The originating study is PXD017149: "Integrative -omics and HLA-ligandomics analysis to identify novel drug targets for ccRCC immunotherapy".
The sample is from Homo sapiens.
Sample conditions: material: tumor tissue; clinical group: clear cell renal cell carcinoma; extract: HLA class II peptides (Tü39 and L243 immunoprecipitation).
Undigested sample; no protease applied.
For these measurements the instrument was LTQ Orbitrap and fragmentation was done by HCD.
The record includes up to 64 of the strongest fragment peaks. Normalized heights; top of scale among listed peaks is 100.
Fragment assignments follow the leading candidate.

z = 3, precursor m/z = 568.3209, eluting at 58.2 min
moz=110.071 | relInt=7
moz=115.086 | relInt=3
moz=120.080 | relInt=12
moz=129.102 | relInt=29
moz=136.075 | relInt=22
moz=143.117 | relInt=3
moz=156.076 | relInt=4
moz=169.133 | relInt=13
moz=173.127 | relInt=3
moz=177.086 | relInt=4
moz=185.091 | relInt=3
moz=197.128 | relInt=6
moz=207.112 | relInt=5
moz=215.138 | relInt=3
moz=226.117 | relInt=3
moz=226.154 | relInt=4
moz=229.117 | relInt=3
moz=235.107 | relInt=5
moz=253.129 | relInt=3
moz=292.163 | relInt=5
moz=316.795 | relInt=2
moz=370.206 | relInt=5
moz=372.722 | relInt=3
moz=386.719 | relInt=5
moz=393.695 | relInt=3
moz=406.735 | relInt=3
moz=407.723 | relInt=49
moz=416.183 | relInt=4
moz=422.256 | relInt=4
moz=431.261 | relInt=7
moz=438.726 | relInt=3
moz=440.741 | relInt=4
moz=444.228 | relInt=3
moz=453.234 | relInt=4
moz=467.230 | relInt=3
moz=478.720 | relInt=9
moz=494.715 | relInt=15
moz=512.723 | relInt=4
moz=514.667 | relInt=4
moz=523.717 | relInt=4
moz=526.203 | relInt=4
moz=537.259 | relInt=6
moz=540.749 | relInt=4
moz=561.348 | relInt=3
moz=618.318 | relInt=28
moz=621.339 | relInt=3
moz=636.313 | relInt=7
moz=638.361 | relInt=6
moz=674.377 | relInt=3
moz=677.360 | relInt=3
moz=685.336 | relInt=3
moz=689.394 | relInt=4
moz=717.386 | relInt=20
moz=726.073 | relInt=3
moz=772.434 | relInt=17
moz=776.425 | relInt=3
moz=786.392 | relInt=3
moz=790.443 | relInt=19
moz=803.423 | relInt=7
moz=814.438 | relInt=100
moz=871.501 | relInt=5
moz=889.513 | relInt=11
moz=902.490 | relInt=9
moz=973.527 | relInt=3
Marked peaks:
  177.086 y2
  618.318 y6
  717.386 y7
  814.438 y8
  407.723 y8++
  621.339 y13++
  292.163 b2
  689.394 b7
  790.443 b8
  889.513 b9
  772.434 b8-H2O
  386.719 b8-H2O++
  871.501 b9-H2O
  169.133 VP-CO internal
  197.128 VP internal
  229.117 VE internal
  638.361 PVGRVE internal
  136.075 imm Y
Sequence: YKIGGIGTVPVGRVETG
ID confidence: 0.99
Also possible: none found
PTMs: none
Chemical formula: C76H127N21O23
Error: -0.3 ppm
Cleavages seen: 8 of 16
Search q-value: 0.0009
Precursor neutral mass: 1701.941 Da
Residues whose order the peaks leave open: Y1-K2, I3-G4, G5-G7, G12-E15, T16-G17